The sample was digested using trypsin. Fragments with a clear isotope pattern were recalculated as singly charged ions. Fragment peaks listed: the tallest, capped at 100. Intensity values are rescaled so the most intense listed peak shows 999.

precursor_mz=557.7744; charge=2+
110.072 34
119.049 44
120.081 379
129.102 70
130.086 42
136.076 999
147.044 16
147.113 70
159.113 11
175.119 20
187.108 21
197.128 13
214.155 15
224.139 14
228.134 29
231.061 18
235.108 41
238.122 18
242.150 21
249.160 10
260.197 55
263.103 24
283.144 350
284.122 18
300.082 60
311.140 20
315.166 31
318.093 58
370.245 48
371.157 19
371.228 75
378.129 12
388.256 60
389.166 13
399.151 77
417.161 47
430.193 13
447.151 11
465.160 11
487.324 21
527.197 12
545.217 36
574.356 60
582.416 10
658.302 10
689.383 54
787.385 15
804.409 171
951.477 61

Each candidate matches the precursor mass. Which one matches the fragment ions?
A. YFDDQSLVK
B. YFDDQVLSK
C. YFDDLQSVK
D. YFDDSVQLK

Answer: D
Matched ions (b and y): 6 for A, 6 for B, 6 for C and 9 for D.

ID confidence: 0.99
Peaks accounted for:
120.081: Imm-F
129.102: y1-H2O
130.086: y1-NH3
136.076: Imm-Y
147.113: y1
159.113: int. SV-CO
187.108: int. SV
214.155: int. QL-CO
228.134: int. VQ
231.061: int. DD
235.108: int. FD-CO
242.150: int. QL
260.197: y2
263.103: int. FD
283.144: a2
300.082: int. DDS-H2O
311.140: b2
315.166: int. SVQ
318.093: int. DDS
370.245: y3-H2O
371.228: y3-NH3
378.129: int. FDD
388.256: y3
417.161: int. DDSV
430.193: int. DSVQ
465.160: int. FDDS
487.324: y4
574.356: y5
689.383: y6
787.385: y7-NH3
804.409: y7
951.477: y8